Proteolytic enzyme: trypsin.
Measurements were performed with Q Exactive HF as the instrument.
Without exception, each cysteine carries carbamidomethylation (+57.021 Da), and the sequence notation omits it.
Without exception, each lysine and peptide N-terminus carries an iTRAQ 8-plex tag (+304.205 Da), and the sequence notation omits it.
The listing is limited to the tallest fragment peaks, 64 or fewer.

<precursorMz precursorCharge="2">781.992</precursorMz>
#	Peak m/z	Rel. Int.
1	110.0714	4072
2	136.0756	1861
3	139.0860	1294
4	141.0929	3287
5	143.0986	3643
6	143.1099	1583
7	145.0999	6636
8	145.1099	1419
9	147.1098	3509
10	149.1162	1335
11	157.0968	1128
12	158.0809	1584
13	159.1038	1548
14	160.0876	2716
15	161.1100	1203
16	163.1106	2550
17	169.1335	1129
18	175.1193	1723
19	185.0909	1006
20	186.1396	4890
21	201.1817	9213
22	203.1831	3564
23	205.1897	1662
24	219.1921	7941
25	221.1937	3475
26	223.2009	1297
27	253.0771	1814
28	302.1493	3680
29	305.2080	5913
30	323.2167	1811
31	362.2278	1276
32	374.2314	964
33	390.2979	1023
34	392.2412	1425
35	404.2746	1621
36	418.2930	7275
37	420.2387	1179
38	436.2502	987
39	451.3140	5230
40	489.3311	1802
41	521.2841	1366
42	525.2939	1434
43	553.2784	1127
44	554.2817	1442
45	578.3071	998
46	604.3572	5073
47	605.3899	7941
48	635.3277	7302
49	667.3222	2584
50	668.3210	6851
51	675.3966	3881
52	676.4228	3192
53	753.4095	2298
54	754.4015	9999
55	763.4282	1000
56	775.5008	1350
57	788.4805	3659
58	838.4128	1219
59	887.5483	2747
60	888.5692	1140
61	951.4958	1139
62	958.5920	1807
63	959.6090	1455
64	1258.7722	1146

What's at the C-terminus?
Lysine, K.

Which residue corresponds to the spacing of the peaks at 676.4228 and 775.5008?
For a gap of 99.0780, the match is valine (V), with residue mass 99.0684.

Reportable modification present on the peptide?
Yes (deamidation on N3).

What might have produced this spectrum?
IAN[+0.9840]AIVAPGK
Certainty: 99%
Could also be: -

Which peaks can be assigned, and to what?
390.2979 is a1 | 418.2930 is b1 | 451.3140 is y1 | 489.3311 is b2 | 604.3572 is b3 | 605.3899 is y3 | 675.3966 is b4 | 676.4228 is y4 | 775.5008 is y5 | 788.4805 is b5 | 887.5483 is b6 | 888.5692 is y6 | 958.5920 is b7 | 959.6090 is y7

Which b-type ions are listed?
b1, b2, b3, b4, b5, b6 and b7.

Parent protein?
Fructose-bisphosphate aldolase (C7M84_007123, A0A3R7PR20), residues 138 to 147; it is shared, with other genes numbering 2.